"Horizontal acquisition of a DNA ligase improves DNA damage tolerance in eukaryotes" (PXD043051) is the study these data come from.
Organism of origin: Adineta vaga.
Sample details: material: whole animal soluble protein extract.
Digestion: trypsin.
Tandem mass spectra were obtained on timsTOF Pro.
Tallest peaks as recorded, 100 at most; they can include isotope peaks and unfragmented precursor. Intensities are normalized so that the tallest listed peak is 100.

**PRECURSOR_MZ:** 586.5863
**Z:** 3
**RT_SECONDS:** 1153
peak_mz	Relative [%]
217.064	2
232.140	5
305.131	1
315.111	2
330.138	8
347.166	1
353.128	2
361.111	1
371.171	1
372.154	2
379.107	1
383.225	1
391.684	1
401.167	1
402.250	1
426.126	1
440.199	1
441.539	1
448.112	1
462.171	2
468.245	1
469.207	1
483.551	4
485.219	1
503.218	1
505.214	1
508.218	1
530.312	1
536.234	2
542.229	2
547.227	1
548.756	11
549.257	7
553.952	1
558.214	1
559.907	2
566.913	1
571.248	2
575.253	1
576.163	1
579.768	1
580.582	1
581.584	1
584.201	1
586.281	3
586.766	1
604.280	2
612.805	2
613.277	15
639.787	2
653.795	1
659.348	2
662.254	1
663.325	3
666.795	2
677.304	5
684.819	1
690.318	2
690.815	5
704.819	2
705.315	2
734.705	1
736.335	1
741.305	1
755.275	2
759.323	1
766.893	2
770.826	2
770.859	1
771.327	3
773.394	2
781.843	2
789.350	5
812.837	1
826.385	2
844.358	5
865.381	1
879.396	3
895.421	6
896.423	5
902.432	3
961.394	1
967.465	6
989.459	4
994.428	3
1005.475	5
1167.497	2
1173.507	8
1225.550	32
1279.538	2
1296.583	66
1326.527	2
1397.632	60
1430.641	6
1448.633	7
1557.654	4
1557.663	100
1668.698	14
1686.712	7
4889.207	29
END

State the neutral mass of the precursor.
By the relation M = (m/z − 1.00728) × 3, M is 1756.737 Da.

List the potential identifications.
AEC(+57.02)TAEEAYRETDGR
Probability correct: 99%

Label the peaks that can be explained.
232.14	y2
330.14	y3-NH3
347.17	y3
361.11	b3
401.17	int AEEA
440.20	y7-NH3^2
462.17	b4
548.76	y9^2
549.26	y9^2 isotope
580.58	p-H2O^3
604.28	y10-H2O^2
613.28	y10^2
639.79	y11-H2O^2
662.25	b6
690.32	y12-H2O^2
690.82	y12-NH3^2
770.83	y13-NH3^2
879.40	y7-NH3
967.47	y8
1225.55	y10
1279.54	y11-NH3
1296.58	y11
1397.63	y12
1557.66	y13
1668.70	y14-H2O
1686.71	y14

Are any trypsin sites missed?
The peptide has 1, after R10.

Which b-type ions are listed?
b3, b4 and b6.